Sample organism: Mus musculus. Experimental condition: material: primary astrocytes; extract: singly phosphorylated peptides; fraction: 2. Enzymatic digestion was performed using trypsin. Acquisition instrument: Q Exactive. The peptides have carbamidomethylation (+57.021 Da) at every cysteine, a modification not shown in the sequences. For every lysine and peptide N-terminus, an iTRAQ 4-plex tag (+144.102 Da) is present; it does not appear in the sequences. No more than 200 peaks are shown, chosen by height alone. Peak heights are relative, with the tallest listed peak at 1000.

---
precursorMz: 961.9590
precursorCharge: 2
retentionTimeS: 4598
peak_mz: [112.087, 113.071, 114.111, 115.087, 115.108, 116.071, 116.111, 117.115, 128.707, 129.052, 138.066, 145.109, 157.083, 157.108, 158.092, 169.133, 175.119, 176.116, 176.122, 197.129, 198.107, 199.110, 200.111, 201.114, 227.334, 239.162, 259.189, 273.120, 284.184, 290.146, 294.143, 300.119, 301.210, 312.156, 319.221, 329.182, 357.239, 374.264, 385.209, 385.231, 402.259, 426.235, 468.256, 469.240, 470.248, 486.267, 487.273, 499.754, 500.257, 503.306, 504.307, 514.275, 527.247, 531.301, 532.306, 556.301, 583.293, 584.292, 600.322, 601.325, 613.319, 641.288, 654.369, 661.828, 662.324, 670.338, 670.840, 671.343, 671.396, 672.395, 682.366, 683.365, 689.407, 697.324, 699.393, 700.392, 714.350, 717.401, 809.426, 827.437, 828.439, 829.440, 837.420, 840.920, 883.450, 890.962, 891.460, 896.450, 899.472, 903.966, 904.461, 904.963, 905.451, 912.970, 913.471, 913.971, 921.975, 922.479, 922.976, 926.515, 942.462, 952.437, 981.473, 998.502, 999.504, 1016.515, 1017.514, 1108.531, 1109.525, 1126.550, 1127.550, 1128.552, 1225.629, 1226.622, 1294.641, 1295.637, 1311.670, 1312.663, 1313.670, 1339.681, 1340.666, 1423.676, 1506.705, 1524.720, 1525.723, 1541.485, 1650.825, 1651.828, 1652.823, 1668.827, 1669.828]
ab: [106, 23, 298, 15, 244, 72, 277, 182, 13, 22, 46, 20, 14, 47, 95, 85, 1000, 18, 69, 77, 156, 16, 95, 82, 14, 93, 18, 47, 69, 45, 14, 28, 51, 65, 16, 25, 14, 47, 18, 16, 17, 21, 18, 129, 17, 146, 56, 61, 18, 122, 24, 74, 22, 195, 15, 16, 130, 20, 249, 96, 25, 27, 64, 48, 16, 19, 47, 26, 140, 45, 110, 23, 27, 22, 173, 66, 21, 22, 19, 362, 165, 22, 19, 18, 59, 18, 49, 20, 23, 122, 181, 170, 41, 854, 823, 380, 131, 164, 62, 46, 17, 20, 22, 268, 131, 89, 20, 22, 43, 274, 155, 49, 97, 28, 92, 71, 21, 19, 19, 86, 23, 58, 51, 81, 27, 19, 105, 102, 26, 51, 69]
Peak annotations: Imm-R-NH3 = 112.09, reporter = 114.11, reporter = 115.11, reporter = 116.11, reporter = 117.12, whole tag = 145.11, y_1-H2O = 157.11, y_1-NH3 = 158.09, internal-VP-CO = 169.13, y_1 = 175.12, y_1 M+1 = 176.12, internal-VP = 197.13, y_2-NH3 = 273.12, y_2 = 290.15, internal-PSD = 300.12, b_1 = 301.21, internal-PVD = 312.16, a_2 = 374.26, b_2-NH3 = 385.23, b_2 = 402.26, y_4-H2O = 468.26, y_4-NH3 = 469.24, y_4-NH3 M+1 = 470.25, y_4 = 486.27, y_4 M+1 = 487.27, b_8-H3PO4(2+) = 499.75, b_8-H3PO4(2+) M+1 = 500.26, a_3 = 503.31, a_3 M+1 = 504.31, b_3-NH3 = 514.28, internal-PSDIN = 527.25, b_3 = 531.30, b_3 M+1 = 532.31, b_9-H3PO4(2+) = 556.30, y_11(2+) = 613.32, internal-PSDINN = 641.29, b_11-H3PO4(2+) = 670.34, y_6-NH3 = 697.32, b_5-H3PO4 = 699.39, b_5-H3PO4 M+1 = 700.39, y_6 = 714.35, y_7-H2O = 809.43, y_7 = 827.44, y_7 M+1 = 828.44, y_7 M+2 = 829.44, prec-H3PO4(2+) = 912.97, prec-H3PO4(2+) M+1 = 913.47, prec-H3PO4(2+) M+2 = 913.97, y_8 = 942.46, b_8-H3PO4 = 998.50, b_8-H3PO4 M+1 = 999.50, y_10-H2O = 1108.53, y_10-NH3 = 1109.53, y_10 = 1126.55, y_10 M+1 = 1127.55, y_10 M+2 = 1128.55, y_11 = 1225.63, y_11 M+1 = 1226.62, y_12-H3PO4 = 1294.64, y_12-H3PO4 M+1 = 1295.64, b_11-H3PO4 = 1339.68, y_13-H3PO4 = 1423.68, y_14-H3PO4 = 1524.72, y_14-H3PO4 M+1 = 1525.72, b_14-H3PO4 = 1650.83, b_14-H3PO4 M+1 = 1651.83, b_14-H3PO4 M+2 = 1652.82
Proposed peptide: RTES(ph)VPSDINNPVDR - 90%; alternatively RTESVPS(ph)DINNPVDR - 5%
PTMs: phosphorylation on S4
Monoisotopic mass: 1921.9017 Da
Precursor error: +0.9 ppm
Bond coverage: 11 of 14
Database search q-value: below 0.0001
From protein: Kinase suppressor of Ras 1 (Ksr1, Q61097)
Protein positions: 389-403
Protein's organism: Mus musculus
Residues the ladder does not order: P6-S7, P12-V13